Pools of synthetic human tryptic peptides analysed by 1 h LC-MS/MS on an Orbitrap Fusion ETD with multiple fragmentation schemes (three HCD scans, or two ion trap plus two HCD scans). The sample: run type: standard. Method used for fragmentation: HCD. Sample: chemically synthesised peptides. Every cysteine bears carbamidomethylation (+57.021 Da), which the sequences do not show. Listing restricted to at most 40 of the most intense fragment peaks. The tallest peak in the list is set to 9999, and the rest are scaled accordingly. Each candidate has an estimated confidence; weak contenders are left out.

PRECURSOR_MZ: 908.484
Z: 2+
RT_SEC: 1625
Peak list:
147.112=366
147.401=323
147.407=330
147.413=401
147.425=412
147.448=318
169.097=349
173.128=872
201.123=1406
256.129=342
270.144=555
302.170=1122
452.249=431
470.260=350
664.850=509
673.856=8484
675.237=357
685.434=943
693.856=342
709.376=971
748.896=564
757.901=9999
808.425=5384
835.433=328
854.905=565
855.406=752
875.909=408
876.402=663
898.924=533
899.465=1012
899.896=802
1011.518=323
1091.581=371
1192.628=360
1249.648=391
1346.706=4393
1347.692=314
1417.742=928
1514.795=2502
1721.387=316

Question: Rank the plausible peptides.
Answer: SITPAPGTYNEPRTALK (99%)

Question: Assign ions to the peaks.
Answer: 147.112 y1 +K, 685.434 y6, 1091.581 y9 +YNE, 1192.628 y10 +T, 1249.648 y11 +G, 1346.706 y12 +P, 673.856 y12²⁺, 1417.742 y13 +A, 709.376 y13²⁺, 1514.795 y14 +P, 757.901 y14²⁺, 808.425 y15²⁺ +T, 201.123 b2 +SI, 302.170 b3 +T, 470.260 b5 +PA, 835.433 b16²⁺, 664.850 y12-H2O²⁺, 748.896 y14-H2O²⁺, 452.249 b5-H2O, 173.128 a2, 169.097 int(PA), 256.129 int(PGT), 270.144 int(TPA)

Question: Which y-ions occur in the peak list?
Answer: y1, y6, y9, y10, y11, y12, y13, y14 and y15.

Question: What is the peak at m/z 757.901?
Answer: m/z 757.901 is labelled y14²⁺, which refers to the last 14 residues (PAPGTYNEPRTALK), charge 2+.

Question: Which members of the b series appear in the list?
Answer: b2, b3, b5 and b16.

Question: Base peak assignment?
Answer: Peak m/z 757.901 -> y14²⁺: the last 14 residues (PAPGTYNEPRTALK), charge 2+.